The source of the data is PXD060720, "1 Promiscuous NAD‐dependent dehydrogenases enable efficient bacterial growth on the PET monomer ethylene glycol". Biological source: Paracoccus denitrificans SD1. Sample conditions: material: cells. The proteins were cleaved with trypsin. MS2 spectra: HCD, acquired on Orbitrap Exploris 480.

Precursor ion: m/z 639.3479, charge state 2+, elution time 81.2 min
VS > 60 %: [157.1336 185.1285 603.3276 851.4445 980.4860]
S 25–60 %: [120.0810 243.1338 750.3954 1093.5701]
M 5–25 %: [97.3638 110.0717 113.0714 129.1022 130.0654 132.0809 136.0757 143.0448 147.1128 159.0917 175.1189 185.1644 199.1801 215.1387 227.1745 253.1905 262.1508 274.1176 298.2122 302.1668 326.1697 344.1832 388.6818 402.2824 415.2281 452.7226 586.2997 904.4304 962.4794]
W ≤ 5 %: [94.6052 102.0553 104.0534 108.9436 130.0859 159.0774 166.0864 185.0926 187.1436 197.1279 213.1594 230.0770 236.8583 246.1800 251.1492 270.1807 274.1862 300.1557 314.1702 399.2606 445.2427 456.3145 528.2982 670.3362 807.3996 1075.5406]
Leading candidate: ALIETFPMLSR (99%)
Formula: C58H96N14O16S; Theoretical neutral mass: 1276.6849 Da; Matched intensity: 75%; Bond coverage: 7 of 10; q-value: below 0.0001
Peak labels: 102.0553 (immonium E) | 104.0534 (immonium M) | 120.0810 (immonium F) | 157.1336 (a2) | 175.1189 (y1) | 185.1285 (b2) | 199.1801 (internal LI-28) | 215.1387 (internal IE-28) | 227.1745 (internal LI) | 243.1338 (internal IE) | 262.1508 (y2) | 298.2122 (b3) | 302.1668 (y5^2+) | 326.1697 (internal IET-18) | 344.1832 (internal IET) | 528.2982 (b5) | 586.2997 (y5-17) | 603.3276 (y5) | 750.3954 (y6) | 851.4445 (y7) | 962.4794 (y8-18) | 980.4860 (y8) | 1093.5701 (y9)